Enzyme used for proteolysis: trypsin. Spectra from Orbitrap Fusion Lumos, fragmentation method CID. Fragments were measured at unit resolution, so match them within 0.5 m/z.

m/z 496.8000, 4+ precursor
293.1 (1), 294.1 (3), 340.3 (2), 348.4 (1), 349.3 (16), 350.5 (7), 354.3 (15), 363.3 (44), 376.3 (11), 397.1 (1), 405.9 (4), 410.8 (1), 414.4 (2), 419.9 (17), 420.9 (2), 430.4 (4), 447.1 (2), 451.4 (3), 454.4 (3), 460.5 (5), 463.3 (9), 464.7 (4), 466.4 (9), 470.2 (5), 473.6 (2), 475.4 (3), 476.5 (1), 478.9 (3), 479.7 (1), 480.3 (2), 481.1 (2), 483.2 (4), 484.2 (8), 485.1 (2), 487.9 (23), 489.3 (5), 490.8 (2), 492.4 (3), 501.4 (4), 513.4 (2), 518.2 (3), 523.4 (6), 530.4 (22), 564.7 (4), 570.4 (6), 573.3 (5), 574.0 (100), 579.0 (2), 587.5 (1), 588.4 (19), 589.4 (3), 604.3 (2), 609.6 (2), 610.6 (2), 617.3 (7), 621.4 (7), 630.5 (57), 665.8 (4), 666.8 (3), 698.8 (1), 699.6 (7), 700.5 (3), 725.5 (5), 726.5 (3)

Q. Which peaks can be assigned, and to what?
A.
530.4  y7^2
574.0  y8^2
630.5  y9^2
466.4  y10^3
430.4  b2
501.4  b3
588.4  b4
725.5  b5
363.3  b5^2
419.9  b6^2
463.3  b7^2
354.3  y7^3 or b5-H2O^2
589.4  b4 M+1

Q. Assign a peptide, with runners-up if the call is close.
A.
1. (+229.16)-SLASHLSGYIPPK(+229.16)R	99%

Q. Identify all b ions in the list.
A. b2, b3, b4, b5, b6 and b7.

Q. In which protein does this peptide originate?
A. Transcription factor IIIA (GTF3A, Q92664), residues 320 to 333.

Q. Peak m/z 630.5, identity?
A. m/z 630.5 is identified as y9^2, representing the last 9 residues (LSGYIPPKR), charge 2+.